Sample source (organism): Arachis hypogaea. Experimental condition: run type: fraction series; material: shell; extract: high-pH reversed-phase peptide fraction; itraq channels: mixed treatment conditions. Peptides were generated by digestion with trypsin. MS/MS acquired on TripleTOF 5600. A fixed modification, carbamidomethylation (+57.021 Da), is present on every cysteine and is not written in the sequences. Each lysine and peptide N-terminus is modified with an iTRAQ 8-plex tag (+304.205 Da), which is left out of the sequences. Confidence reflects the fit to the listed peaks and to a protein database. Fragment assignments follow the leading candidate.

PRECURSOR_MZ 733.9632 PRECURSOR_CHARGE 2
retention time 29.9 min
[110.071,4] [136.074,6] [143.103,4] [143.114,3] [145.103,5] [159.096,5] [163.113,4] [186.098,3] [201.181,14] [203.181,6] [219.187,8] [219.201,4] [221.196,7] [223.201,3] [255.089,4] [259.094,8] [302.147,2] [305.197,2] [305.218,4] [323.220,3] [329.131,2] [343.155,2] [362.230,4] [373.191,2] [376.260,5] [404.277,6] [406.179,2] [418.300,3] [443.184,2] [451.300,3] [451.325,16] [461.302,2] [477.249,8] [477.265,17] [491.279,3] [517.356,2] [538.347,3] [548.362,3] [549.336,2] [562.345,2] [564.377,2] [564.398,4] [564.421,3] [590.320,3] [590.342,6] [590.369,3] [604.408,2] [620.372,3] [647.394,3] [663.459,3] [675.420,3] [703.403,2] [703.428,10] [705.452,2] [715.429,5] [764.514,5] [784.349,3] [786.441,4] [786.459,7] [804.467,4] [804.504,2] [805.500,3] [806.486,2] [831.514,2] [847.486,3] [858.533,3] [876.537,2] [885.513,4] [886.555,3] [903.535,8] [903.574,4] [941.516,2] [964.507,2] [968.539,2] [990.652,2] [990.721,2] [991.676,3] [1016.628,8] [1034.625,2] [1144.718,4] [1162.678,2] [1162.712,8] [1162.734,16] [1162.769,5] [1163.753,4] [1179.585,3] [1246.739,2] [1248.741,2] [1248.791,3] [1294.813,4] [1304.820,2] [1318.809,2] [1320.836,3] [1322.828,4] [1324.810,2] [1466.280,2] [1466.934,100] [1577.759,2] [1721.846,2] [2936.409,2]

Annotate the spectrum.
1466.934 → parent
477.265 → b_2
451.325 → y_1
703.428 → b_4
903.535 → b_6
1016.628 → b_7
786.459 → b_5-H2O
590.342 → b_3
764.514 → y_4
564.398 → y_2
804.467 → b_5
362.230 → b_1
885.513 → b_6-H2O
663.459 → y_3
562.345 → a_3

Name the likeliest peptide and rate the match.
GDLLTVLK, probability 99%

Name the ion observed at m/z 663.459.
m/z 663.459 represents y_3, namely the last 3 residues (VLK), charge 1+.

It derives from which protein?
ACB domain-containing protein (Ahy_A09g044692, A0A445BKI9), residues 545 to 552 (not unique: other genes encoding it, 1).

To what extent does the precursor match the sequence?
Error in ppm: -14.4 (calculated m/z 733.9737).

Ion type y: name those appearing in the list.
y1, y2, y3 and y4.